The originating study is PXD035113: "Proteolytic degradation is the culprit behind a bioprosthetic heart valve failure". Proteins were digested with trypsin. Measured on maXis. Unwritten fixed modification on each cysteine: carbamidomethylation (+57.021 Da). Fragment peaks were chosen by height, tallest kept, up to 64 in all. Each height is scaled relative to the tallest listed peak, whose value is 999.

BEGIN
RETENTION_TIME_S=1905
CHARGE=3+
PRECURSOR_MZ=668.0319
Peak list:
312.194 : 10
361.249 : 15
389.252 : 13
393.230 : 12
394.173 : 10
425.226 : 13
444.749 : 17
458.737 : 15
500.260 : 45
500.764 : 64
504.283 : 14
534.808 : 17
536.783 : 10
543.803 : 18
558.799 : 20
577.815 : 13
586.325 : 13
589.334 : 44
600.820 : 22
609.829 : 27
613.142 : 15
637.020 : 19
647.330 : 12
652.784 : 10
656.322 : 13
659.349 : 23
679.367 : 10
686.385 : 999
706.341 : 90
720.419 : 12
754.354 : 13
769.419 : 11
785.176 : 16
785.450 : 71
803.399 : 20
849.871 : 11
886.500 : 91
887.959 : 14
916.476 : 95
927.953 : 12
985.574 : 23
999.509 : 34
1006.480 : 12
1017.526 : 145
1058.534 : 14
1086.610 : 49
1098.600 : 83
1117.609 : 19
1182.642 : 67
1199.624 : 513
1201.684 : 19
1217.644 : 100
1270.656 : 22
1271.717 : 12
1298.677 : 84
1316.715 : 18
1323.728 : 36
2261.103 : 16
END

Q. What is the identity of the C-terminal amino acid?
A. Arginine, i.e. R.

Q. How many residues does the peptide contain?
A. The peptide is 18 residues long.

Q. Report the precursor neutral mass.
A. Neutral mass: 2001.074 Da; formula: (m/z − 1.00728) × 3.

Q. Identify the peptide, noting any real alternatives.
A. KLFDSDPITVTVPVEVSR
Estimated confidence: 0.99

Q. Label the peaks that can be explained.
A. y6 (686.39) | b11-H2O (1199.62) | b9 (1017.53) | b11 (1217.64) | b8 (916.48) | y8 (886.50) | b6 (706.34) | b12-H2O (1298.68) | b10-H2O (1098.60) | y7 (785.45) | y10 (1086.61) | b9-H2O 2+ (500.26) | y5 (589.33) | b9-H2O (999.51) | y9 (985.57) | b11-NH3 2+ (600.82) | b7 (803.40) | b10 2+ (558.80) | y10 2+ (543.80) | b12 (1316.72) | y10-H2O 2+ (534.81) | b8 2+ (458.74) | b4 (504.28) | b3 (389.25) | y7 2+ (393.23) | int PIT (312.19)

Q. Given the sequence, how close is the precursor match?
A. We calculate m/z 668.0334, so the error is -2.2 ppm.

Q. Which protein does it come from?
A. Clusterin (CLU, P10909), residues 408 to 425.